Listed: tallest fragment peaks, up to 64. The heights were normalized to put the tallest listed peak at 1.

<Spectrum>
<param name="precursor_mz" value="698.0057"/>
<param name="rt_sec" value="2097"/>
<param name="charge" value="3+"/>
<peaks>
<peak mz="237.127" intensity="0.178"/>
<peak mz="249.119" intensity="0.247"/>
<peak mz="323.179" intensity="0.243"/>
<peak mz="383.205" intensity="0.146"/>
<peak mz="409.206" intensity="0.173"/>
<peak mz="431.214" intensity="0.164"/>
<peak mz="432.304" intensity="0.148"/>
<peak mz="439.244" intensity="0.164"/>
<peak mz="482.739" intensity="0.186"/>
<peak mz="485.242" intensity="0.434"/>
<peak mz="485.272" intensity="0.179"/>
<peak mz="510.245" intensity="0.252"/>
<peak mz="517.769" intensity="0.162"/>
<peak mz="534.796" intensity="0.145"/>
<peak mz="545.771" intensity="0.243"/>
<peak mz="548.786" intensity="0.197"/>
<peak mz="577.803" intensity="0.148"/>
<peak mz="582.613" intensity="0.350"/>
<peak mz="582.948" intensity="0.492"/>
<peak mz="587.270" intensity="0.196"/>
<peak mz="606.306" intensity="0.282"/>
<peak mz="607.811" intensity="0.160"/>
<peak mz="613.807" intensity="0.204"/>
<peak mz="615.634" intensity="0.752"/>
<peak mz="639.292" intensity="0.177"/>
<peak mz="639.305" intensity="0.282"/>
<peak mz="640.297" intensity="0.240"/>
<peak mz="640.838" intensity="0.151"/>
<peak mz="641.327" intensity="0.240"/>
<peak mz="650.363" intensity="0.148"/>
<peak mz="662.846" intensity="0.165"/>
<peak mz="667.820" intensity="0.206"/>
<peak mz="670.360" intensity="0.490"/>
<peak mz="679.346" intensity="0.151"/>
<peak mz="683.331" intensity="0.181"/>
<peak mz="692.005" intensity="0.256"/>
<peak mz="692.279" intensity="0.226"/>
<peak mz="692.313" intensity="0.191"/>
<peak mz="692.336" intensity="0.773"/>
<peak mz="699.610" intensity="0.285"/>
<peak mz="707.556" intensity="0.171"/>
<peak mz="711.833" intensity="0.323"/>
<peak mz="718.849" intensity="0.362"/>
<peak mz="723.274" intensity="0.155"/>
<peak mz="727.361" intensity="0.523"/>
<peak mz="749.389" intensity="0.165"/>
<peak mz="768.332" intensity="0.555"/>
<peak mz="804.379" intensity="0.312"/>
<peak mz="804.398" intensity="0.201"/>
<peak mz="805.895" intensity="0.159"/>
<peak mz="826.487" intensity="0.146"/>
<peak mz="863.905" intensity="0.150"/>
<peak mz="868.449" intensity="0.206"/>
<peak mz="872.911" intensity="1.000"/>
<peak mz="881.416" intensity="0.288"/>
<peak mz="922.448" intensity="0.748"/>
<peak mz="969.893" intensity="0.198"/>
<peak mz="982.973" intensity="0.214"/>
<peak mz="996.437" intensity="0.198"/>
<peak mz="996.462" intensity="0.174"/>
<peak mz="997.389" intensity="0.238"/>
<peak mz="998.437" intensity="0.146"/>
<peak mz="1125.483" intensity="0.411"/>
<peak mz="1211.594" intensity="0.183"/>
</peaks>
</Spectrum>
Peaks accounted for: 510.245 y4, 639.292 y5 +E, 768.332 y6 +E, 881.416 y7 +L, 996.437 y8 +D, 1125.483 y9 +E, 711.833 y12 2+ +PTV, 804.379 y14 2+ +GK, 872.911 y15 2+ +H, 922.448 y16 2+ +V, 249.119 b2 +FT, 485.242 b4 +VH, 670.360 b6 +GK, 868.449 b8 +PT, 548.786 b10 2+ +VE, 1211.594 b11 +D, 606.306 b11 2+, 662.846 b12 2+ +L, 727.361 b13 2+ +E, 863.905 y15-H2O 2+, 718.849 b13-NH3 2+, 692.005 parent-H2O 3+, 692.336 parent-NH3 3+, 323.179 int(HGK)
Suggested sequence: FTVHGKPTVEDLEEFSEK
ID confidence: 0.99
Mods: none
Monoisotopic mass: 2091.0161 Da
Mass error: -9.9 ppm
Matched intensity: 51%
Bonds covered: 11 of 17
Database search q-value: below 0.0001

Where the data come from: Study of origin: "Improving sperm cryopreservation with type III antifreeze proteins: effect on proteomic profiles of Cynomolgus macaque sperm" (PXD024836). The sample: organism: Macaca fascicularis; material: sperm. Proteolytic enzyme: trypsin. Recorded on timsTOF Pro.